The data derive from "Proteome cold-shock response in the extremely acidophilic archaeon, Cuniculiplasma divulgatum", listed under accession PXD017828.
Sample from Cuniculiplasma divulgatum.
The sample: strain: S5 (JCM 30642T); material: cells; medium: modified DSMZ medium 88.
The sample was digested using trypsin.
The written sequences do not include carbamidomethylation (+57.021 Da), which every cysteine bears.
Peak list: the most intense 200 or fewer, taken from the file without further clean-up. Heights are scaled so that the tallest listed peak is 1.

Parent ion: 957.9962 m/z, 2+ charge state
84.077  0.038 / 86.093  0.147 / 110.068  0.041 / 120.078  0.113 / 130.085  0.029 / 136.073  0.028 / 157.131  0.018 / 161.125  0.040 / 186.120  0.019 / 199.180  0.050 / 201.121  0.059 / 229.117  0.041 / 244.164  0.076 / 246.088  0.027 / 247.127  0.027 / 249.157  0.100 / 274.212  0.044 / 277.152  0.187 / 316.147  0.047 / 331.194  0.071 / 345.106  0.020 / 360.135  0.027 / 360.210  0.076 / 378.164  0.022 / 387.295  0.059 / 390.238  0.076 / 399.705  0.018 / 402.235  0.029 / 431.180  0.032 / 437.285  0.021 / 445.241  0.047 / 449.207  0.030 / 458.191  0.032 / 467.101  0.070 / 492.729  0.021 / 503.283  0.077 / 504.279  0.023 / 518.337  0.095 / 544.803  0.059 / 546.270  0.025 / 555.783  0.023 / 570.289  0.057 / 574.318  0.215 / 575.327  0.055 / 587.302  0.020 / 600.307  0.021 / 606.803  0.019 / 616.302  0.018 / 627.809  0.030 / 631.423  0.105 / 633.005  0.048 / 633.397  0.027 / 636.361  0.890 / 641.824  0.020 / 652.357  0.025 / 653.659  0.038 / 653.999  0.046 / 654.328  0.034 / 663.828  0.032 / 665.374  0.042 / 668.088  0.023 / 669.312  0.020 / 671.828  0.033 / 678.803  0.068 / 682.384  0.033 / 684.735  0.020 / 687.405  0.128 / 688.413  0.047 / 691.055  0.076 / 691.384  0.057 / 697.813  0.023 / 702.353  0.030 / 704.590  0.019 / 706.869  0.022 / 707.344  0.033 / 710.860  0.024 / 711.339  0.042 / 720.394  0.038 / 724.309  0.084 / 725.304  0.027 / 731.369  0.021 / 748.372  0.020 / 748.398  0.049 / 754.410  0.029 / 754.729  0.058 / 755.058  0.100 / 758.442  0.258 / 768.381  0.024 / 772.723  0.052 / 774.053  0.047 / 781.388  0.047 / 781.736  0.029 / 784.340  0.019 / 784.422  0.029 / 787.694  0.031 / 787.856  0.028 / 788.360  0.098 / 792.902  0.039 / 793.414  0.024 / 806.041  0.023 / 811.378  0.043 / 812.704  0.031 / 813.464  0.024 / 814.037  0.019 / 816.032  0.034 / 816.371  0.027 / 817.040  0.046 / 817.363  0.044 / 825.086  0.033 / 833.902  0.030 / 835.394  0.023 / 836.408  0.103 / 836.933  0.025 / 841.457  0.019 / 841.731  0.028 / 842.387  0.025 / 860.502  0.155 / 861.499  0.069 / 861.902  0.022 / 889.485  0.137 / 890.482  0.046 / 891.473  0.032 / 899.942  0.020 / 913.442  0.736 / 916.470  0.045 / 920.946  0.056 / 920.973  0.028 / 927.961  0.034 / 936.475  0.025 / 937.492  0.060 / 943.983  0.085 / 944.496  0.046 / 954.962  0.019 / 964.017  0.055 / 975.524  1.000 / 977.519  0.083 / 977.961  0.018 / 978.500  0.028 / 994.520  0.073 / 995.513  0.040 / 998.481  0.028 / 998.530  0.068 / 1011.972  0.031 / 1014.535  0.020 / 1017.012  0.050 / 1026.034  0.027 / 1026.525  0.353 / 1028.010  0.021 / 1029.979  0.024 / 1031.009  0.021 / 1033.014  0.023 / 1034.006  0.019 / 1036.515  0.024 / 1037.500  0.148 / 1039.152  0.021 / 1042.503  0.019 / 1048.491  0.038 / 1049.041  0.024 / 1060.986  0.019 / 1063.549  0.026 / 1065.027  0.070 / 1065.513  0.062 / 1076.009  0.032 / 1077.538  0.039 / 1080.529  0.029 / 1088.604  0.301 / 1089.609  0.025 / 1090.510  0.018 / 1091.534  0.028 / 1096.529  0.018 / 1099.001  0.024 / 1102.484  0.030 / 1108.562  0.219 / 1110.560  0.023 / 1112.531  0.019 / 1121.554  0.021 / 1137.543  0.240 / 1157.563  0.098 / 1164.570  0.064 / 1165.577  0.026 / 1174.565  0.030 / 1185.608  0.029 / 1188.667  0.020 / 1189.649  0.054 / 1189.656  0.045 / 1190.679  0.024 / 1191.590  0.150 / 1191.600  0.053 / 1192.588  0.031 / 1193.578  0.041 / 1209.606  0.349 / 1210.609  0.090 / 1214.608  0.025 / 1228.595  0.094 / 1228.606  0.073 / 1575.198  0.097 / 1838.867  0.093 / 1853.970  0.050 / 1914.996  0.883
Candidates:
* LRENGLDDIMAIATASPK [99%]
Molecular formula: C81H139N23O28S
Calculated mass: 1913.9881 Da
Mass error: -5.3 ppm
Matched intensity: 29%
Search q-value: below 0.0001
Protein match: DNA repair and recombination protein RadA (radA, A0A1N5SRZ5)
Residues: 36-53
Species: Cuniculiplasma divulgatum
Order not shown by the fragments: L1-G5, L6-D8, P17-K18
Fragment matches:
m/z 86.093: immonium L/I
m/z 130.085: y1-NH3
m/z 244.164: y2
m/z 331.194: y3
m/z 402.235: y4
m/z 445.241: y9++
m/z 503.283: y5
m/z 570.289: b5
m/z 574.318: y6
m/z 575.327: y6 iso1
m/z 665.374: b6-H2O
m/z 687.405: y7
m/z 688.413: y7 iso1
m/z 706.869: b13++
m/z 748.372: b14-H2O++
m/z 758.442: y8
m/z 781.388: b7-NH3
m/z 792.902: b15++
m/z 836.408: b16++
m/z 889.485: y9
m/z 890.482: y9 iso1
m/z 913.442: b8
m/z 998.530: a9
m/z 1026.525: b9
m/z 1157.563: b10
m/z 1214.608: y12-H2O
m/z 1228.595: b11
m/z 1914.996: precursor